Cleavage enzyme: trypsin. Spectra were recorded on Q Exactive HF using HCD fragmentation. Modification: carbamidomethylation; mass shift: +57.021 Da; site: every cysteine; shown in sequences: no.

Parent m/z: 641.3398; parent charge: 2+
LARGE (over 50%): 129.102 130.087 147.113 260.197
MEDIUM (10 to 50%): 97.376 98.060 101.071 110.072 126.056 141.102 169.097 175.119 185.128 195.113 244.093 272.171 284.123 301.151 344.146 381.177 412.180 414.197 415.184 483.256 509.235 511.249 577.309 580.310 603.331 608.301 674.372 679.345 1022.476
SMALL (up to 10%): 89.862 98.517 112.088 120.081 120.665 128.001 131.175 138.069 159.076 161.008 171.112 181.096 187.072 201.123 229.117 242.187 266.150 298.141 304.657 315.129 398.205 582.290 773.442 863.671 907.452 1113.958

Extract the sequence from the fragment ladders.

The precursor appears at m/z 641.3398 with charge 2+; its neutral mass is 1280.665 Da.

y series read C-terminus first; origin at water plus a proton (19.018):
y1 147.113: +128.095 = K
y2 260.197: +113.084 = L/I
y? 603.331: +343.134 = a gap, not read here
y? 674.372: +71.041 = A
y? 773.442: +99.070 = V
Whole peptide (MH+) minus the last y ion: 508.23 = a gap, not read here

Starting from a proton (1.007), the b series reads from the N-terminus:
b2 195.113: +194.106 = tentatively P + P
b3 266.150: +71.037 = A
b4 381.177: +115.027 = D
b5 509.235: +128.058 = Q
b6 608.301: +99.066 = V
b7 679.345: +71.044 = A
b9 907.452: +228.107 = possibly D + L/I, or E + V, or M + P
b10 1022.476: +115.024 = D
Last b ion to whole peptide (MH+, less water): 241.19 = possibly K + L/I

Combined: <194.106>ADQVA<228.107>DLK. These steps give only the mass of each gap. Read L as L or I.

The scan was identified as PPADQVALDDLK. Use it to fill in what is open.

Gap 194.106 -> PP (194.106)
Gap 228.107 -> LD (228.111)
The whole peptide comes to 1280.661 Da, against 1280.665 measured.

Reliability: confident, 99%
Matched peaks: 101.071: immonium Q; 129.102: y1-H2O; 130.087: y1-NH3; 147.113: y1; 195.113: b2; 242.187: y2-H2O; 260.197: y2; 266.150: b3; 284.123: internal-PAD; 315.129: internal-ADQ; 344.146: internal-LDD; 381.177: b4; 412.180: internal-PADQ; 414.197: internal-ADQV; 415.184: internal-ALDD; 509.235: b5; 511.249: internal-PADQV; 580.310: a6; 582.290: internal-PADQVA; 603.331: y5; 608.301: b6; 674.372: y6; 679.345: b7; 773.442: y7; 907.452: b9; 1022.476: b10